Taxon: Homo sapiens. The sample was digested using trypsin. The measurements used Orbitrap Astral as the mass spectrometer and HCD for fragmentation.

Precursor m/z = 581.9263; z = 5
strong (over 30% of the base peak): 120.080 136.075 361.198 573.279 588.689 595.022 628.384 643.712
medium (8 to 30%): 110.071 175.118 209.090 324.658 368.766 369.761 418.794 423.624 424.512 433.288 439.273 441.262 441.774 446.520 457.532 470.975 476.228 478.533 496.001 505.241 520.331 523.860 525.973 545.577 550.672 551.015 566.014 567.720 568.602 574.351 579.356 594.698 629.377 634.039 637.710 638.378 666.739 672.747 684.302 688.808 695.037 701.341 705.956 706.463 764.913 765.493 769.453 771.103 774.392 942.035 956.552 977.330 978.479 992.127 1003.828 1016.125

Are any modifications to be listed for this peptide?
Yes, this peptide carries a TMTpro tag on the N-terminus and a TMTpro tag on K1.

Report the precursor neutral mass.
Take the m/z, subtract 1.00728, multiply what remains by 5, and you get 2904.595 Da.

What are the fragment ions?
361.198 → y2
136.075 → Imm-Y
573.279 → y4
643.712 → b11(3+)
120.080 → Imm-F
470.975 → b7(3+)
110.071 → Imm-H
523.860 → b4(2+)
175.118 → y1
706.463 → b7(2+)+i
705.956 → b7(2+)
418.794 → b2(2+)
684.302 → y5-NH3
978.479 → y15-NH3(2+)
476.228 → y3
594.698 → b10(3+)
701.341 → y5
956.552 → b11-NH3(2+)

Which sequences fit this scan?
[TMTpro]-K[TMTpro]VPLLHNFHSFLYQPDWR - 0.99